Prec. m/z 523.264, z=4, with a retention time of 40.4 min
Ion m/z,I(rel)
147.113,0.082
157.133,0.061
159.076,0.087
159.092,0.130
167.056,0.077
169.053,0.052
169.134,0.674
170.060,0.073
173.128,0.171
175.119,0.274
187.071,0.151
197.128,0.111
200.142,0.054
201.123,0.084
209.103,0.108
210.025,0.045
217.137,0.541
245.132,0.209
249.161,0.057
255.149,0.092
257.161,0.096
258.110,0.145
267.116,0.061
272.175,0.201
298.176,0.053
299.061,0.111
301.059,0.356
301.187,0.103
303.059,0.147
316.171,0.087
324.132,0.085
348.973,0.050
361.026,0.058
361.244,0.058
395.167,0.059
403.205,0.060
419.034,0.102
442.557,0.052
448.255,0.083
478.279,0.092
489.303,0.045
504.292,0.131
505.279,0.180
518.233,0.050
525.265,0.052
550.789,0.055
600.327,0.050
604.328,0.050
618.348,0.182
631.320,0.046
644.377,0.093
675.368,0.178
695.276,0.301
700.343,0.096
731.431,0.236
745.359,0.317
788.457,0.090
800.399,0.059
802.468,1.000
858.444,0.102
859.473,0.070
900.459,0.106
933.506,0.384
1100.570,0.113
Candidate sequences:
- AHDAQGDVPVTVTVHDFPGK (90%)
Modifications: none
Chemical formula: C92H140N26O30
Explained intensity: 14%
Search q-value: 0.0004
Protein: Complement C3 (C3, P01024)
Residues: 46-65
Measured neutral mass: 2089.027 Da
Order taken from the database: A1-H2, Q5-D7, V8-P9, T11-V12, T13-V14, H15-D16, P18-G19
Ions assigned: 147.113: y1, 209.103: b2, 301.187: y3, 324.132: b3, 395.167: b4, 448.255: y4, 550.789: y10++, 600.327: y11++, 695.276: b7, 700.343: y6, 900.459: y8, 1100.570: y10

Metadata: Organism of origin: Homo sapiens. The sample: material: aortic valve leaflet; extract: 4 M guanidine hydrochloride extract (core matrisome), deglycosylated. The sample was digested using trypsin. Mass spectrometer Q Exactive HF, fragmentation HCD.